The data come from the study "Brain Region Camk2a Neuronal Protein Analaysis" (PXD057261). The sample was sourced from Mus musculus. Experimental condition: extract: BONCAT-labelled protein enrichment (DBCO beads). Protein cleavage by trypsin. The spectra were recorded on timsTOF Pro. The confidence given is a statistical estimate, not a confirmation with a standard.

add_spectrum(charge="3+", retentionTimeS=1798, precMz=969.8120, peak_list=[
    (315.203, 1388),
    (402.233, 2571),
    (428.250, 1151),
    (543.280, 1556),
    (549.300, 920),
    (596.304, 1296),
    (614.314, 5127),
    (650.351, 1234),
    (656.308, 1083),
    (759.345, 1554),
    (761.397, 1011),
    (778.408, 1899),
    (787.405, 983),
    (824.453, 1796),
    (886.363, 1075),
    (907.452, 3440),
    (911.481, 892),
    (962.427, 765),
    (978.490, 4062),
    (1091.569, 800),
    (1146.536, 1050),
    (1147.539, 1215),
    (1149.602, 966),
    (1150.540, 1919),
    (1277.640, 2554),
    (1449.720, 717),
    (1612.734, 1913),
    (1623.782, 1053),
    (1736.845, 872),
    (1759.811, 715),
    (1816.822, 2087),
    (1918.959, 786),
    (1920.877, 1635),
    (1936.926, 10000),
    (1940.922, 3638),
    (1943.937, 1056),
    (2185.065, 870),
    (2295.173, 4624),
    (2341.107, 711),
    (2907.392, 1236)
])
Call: SLVQDAPLSDC(+57.02)TETIEGLAEQTFSPAK
Confidence: strong, 90%
Mods: carbamidomethylation on C11; Chemical formula: C124H199N31O47S; Calculated mass: 2906.3855 Da; Cleavages seen: 15 of 26; Neutral mass: 2906.414 Da
Annotation: 614.314: b6, 978.490: y9, 907.452: y8, 402.233: y4, 1277.640: y12, 1816.822: b17, 1612.734: b15-H2O, 778.408: y7, 824.453: b8, 543.280: b5, 315.203: y3, 596.304: b6-H2O, 2907.392: precursor, 650.351: y6, 1147.539: y21 2+, 428.250: b4, 549.300: y5, 911.481: b9, 1091.569: y10, 1759.811: b16, 2341.107: b22-H2O